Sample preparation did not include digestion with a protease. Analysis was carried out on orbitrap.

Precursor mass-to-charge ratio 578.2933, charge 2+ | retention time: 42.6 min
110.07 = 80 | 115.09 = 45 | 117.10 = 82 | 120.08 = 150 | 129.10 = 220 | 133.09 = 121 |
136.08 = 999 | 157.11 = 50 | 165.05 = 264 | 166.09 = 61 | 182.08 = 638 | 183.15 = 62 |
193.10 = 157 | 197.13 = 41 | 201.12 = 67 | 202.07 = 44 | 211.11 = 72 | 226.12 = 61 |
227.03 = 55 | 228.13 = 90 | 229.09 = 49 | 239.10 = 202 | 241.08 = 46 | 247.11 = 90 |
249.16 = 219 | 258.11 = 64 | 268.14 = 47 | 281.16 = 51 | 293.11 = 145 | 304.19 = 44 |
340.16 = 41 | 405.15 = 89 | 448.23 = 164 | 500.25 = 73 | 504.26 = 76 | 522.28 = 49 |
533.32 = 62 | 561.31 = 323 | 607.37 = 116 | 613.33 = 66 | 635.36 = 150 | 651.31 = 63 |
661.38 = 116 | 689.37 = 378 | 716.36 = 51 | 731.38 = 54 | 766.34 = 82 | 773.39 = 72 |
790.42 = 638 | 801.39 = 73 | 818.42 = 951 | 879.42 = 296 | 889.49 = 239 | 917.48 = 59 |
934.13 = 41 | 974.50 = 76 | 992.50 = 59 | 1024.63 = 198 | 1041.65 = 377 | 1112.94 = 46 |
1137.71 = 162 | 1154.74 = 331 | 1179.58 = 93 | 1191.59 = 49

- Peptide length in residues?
  Residues: 9.

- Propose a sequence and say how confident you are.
  RQYLQEVGY (99%)

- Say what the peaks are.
  * 136.08 = imm Y
* 182.08 = y1
* 239.10 = y2
* 268.14 = b2-NH3
* 281.16 = b4²⁺
* 448.23 = b3
* 533.32 = a4
* 561.31 = b4
* 661.38 = a5
* 689.37 = b5
* 790.42 = a6
* 801.39 = b6-NH3
* 818.42 = b6
* 889.49 = a7
* 917.48 = b7
* 974.50 = b8

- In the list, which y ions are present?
  y1 and y2.